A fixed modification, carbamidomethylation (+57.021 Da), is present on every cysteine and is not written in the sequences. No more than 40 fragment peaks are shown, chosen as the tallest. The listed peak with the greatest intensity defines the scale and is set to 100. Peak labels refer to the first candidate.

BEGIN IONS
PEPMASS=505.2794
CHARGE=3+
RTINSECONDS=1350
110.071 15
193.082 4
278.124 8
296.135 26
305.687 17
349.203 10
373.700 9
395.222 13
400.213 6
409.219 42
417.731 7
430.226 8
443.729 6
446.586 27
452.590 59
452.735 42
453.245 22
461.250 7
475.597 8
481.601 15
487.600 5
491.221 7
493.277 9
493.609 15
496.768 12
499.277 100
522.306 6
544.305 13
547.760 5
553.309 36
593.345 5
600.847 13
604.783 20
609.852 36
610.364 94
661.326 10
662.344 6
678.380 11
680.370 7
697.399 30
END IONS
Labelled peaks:
* 110.071 = imm. H
* 278.124 = b3-H2O+
* 296.135 = b3+
* 305.687 = y5++
* 349.203 = y6++
* 400.213 = b8-H2O++
* 409.219 = b4+
* 417.731 = y7++
* 443.729 = b9-H2O++
* 452.590 = y12+++
* 452.735 = b9++
* 461.250 = y8++
* 481.601 = y13+++
* 496.768 = y9++
* 499.277 = precursor-H2O+++
* 522.306 = b5+
* 544.305 = y10-H2O++
* 553.309 = y10++
* 593.345 = b6+
* 600.847 = y11-H2O++
* 609.852 = y11++
* 610.364 = y5+
* 678.380 = y12++
* 680.370 = b7+
* 697.399 = y6+
Suggested sequence: ASHILASHSPQRPL
Reliability: almost certain
PTMs: none; Molecular formula: C66H108N22O19; Calculated monoisotopic mass: 1512.8161 Da; Matched intensity: 79%; Measured neutral mass: 1512.816 Da; Residues the ladder does not order: P10-L14

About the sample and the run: The sample: run type: standard. For these spectra the fragmentation method was HCD. Source: synthetic peptides.